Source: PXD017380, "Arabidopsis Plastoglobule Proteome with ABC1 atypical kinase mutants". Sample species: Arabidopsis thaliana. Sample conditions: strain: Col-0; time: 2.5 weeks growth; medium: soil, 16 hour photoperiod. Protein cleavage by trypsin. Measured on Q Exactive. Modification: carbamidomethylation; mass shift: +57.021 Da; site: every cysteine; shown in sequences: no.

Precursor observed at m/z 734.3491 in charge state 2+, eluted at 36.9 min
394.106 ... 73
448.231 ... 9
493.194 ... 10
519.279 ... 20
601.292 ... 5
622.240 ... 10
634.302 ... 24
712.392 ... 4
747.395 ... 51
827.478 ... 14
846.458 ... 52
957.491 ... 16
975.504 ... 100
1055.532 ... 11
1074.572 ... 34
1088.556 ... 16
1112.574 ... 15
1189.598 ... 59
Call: DYDVEVLDADSVK (0.99)
Chemical formula: C63H98N14O26
Calculated monoisotopic mass: 1466.6777 Da
Intensity explained: 72%
Cleavages seen: 7 of 12
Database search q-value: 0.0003
Measured neutral mass: 1466.684 Da
Assignments: [(493.194, "b4"), (519.279, "y5"), (622.240, "b5"), (634.302, "y6"), (747.395, "y7"), (846.458, "y8"), (957.491, "y9-18"), (975.504, "y9"), (1074.572, "y10"), (1189.598, "y11")]